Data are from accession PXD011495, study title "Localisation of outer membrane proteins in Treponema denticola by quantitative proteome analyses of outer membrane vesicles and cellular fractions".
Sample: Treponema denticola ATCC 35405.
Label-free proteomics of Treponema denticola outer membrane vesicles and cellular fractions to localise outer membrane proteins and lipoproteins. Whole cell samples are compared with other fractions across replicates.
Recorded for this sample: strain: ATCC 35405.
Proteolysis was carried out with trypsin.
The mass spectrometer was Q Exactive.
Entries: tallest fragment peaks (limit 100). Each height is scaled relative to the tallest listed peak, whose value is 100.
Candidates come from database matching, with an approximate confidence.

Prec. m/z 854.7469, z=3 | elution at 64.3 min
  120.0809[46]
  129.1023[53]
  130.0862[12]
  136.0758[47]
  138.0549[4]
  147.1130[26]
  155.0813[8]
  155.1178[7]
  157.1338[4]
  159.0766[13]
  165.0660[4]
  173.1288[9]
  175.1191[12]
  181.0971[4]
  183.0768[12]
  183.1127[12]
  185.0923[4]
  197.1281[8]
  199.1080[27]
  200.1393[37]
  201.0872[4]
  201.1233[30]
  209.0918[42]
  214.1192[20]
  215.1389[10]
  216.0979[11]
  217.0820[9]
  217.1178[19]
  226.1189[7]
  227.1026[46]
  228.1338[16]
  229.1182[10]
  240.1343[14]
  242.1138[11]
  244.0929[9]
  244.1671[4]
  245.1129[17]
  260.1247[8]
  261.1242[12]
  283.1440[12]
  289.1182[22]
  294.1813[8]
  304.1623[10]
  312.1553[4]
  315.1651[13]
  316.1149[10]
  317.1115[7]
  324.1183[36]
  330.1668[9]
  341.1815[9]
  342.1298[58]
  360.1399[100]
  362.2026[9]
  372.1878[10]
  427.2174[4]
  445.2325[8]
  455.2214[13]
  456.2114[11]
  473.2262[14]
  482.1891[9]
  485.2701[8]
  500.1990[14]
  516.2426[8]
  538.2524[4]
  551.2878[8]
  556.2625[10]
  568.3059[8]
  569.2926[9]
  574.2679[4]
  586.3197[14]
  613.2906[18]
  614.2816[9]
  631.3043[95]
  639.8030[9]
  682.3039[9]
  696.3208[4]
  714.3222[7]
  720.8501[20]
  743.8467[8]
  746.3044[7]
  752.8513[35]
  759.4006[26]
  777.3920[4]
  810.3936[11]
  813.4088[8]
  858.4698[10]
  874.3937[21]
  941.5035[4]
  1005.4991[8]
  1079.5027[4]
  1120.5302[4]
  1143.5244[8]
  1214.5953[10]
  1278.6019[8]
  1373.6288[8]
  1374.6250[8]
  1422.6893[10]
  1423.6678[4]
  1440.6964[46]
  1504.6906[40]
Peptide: [Acetyl]-TTDITGTVNLPEGTDM[Oxidation]VKPGDNTK 0.90
Mods: acetylation on the N-terminus and oxidation on M16
Precursor mass error: +0.9 ppm
Explained intensity: 46%
Bond coverage: 12 of 23
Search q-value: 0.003
Protein match: Elongation factor Tu (tuf, Q73PN3)
Species: Treponema denticola
Neutral mass: 2561.219 Da
Fragment assignments:
| m/z | ion |
|---|---|
| 129.1023 | y1-H2O |
| 130.0862 | y1-NH3 |
| 147.1130 | y1 |
| 217.1178 | a2 |
| 227.1026 | b2-H2O |
| 242.1138 | TGT-H2O internal |
| 245.1129 | b2 |
| 260.1247 | TGT internal |
| 312.1553 | TDI-H2O internal |
| 315.1651 | TVN internal |
| 330.1668 | TDI internal |
| 342.1298 | b3-H2O |
| 360.1399 | b3 |
| 362.2026 | y3 |
| 372.1878 | GTVN internal |
| 445.2325 | a4 |
| 473.2262 | b4 |
| 500.1990 | PEGTD internal |
| 516.2426 | y5-H2O |
| 556.2625 | b5-H2O |
| 574.2679 | b5 |
| 613.2906 | b6-H2O |
| 614.2816 | y6-NH3 |
| 639.8030 | y12 2+ |
| 714.3222 | b7-H2O |
| 720.8501 | y14-CH4SO 2+ |
| 743.8467 | y14-H2O 2+ |
| 752.8513 | y14 2+ |
| 759.4006 | y7 |
| 813.4088 | b8-H2O |
| 858.4698 | y8 |
| 941.5035 | y9-CH4SO |
| 1005.4991 | y9 |
| 1120.5302 | y10 |
| 1214.5953 | y12-CH4SO |
| 1278.6019 | y12 |
| 1440.6964 | y14-CH4SO |
| 1504.6906 | y14 |